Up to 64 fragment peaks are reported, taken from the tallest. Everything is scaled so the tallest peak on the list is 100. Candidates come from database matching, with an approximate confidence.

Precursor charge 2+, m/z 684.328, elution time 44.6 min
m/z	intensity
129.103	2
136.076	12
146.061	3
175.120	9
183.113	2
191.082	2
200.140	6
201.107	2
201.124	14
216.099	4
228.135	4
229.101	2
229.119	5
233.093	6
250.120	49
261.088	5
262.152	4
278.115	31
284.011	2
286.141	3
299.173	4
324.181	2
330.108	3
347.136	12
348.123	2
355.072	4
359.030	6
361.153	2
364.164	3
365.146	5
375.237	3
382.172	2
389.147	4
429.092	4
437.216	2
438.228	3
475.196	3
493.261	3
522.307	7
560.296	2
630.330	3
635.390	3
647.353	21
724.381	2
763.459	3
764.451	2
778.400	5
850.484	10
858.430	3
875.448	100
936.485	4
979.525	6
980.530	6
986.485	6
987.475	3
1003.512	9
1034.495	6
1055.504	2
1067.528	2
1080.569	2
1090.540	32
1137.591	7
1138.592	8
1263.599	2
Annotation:
136.076,Imm-Y
175.120,y1
201.107,internal PM-CO
216.099,internal SQ
229.101,internal PM
250.120,a2
261.088,b2-NH3
278.115,b2
324.181,y5++
347.136,b3-H2O
348.123,b3-NH3
365.146,b3
437.216,y3
438.228,y7++
475.196,b4-H2O
630.330,y5-NH3
647.353,y5
778.400,y6
858.430,y7-NH3
875.448,y7
986.485,y8-NH3
1003.512,y8
1090.540,y9
Assignment: NYSQPMPLFDR
P(correct): 0.99
Lower-ranked matches: none
Molecular formula: C61H90N16O18S; Monoisotopic mass: 1366.6340 Da; Cleavages seen: 7 of 10; Residues whose order the peaks leave open: N1-Y2, P7-L8, F9-D10

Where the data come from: The sample material stems from Homo sapiens. Enzyme used for proteolysis: trypsin. Fragmentation mode: HCD.